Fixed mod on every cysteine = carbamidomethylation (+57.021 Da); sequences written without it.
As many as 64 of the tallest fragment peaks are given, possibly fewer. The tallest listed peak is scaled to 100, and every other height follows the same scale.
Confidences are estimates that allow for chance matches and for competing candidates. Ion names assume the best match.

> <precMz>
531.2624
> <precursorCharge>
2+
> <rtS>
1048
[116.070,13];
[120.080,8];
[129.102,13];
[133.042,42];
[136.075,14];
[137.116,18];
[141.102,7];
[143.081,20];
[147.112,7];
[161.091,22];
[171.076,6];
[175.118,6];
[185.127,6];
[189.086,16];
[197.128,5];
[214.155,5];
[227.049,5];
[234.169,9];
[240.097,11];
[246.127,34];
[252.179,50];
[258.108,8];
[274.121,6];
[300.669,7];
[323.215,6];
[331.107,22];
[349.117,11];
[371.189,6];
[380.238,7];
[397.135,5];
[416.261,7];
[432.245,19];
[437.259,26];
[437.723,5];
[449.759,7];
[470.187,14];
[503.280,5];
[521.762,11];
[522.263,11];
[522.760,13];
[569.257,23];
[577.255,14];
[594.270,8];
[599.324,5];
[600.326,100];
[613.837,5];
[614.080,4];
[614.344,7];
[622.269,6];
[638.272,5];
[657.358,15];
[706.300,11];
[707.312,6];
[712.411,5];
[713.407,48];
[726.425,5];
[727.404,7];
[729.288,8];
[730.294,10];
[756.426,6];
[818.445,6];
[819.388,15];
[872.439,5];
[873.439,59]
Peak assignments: 252.18 [y2], 323.22 [y3], 380.24 [y4], 437.26 [y5], 600.33 [y6], 713.41 [y7], 873.44 [y8], 189.09 [b2], 349.12 [b3], 137.12 [y1-H2O], 234.17 [y2-H2O], 171.08 [b2-H2O], 331.11 [b3-H2O], 161.09 [a2], 246.13 [internal-CI-CO], 274.12 [internal-CI], 133.04 [imm(C(cam))], 136.08 [imm(Y)]
Assignment: STCIYGGAPK(+8)
Conf.: very strong
Calculated mass: 1060.5103 Da

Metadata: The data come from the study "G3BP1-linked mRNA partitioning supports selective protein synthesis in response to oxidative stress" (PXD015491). The biological material was derived from Homo sapiens. Experimental condition: strain: PC-3; material: cells; extract: streptavidin pull-down of APEX-biotinylated proteins; silac mix: light empty-vector APEX control and heavy APEX-G3BP1. Proteins were subjected to digestion with trypsin. Spectra from Orbitrap Fusion Lumos, fragmentation method HCD.